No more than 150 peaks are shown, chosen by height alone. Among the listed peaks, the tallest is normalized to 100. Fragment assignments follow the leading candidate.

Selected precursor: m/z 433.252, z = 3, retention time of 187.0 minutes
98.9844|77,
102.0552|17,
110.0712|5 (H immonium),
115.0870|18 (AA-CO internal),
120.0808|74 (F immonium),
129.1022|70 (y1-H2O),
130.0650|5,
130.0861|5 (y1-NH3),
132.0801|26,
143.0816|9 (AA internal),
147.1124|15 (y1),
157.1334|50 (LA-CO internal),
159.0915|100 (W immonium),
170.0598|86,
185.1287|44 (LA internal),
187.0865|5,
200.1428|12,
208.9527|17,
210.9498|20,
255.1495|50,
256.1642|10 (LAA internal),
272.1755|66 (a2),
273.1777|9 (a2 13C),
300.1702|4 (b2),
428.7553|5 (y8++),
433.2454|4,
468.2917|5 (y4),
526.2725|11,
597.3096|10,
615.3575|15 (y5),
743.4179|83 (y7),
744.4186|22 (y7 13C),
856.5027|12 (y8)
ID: WLAALGAFHLAK
Match confidence: 0.99
PTMs: none
Chemical formula: C64H96N16O13
Organism: Pseudomonas putida
Precursor neutral mass: 1296.734 Da

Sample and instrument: Sample origin: Pseudomonas putida KT2440. Recorded for this sample: strain: PaW85 (KT2440 isogenic); material: whole cells; genotype: truA deletion; medium: M9 glucose + casamino acids; time: mid-log phase. The enzyme used for digestion was trypsin. MS/MS acquired on LTQ Orbitrap XL.